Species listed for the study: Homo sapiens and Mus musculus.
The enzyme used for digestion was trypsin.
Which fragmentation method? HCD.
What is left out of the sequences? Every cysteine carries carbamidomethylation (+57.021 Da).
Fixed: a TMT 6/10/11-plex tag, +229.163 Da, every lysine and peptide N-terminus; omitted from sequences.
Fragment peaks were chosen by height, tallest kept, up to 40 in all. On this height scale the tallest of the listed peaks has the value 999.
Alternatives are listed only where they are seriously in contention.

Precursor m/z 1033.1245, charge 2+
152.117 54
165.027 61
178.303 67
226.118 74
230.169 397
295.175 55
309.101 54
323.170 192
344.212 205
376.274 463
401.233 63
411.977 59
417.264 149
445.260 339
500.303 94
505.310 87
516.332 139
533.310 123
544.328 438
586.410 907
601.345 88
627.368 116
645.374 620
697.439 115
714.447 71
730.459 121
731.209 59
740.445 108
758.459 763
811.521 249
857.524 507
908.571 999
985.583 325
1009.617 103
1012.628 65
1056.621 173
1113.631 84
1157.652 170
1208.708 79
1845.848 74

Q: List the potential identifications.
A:
1. NTVTLVQATPPQPIK [confident, 99%]

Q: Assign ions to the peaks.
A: 226.118 (int(PQ)), 230.169 (cleaved tag), 323.170 (int(PPQ)), 344.212 (b1), 376.274 (y1), 417.264 (a2), 445.260 (b2), 505.310 (y7(2+)), 516.332 (a3), 544.328 (b3), 586.410 (y3), 627.368 (b4-18), 645.374 (b4), 697.439 (y4-17), 730.459 (a5), 740.445 (b5-18), 758.459 (b5), 811.521 (y5), 857.524 (b6), 908.571 (y6), 985.583 (b7), 1009.617 (y7), 1056.621 (b8), 1208.708 (y9)

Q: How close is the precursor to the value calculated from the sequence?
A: Against the calculated m/z of 1033.1247, the error is -0.2 ppm.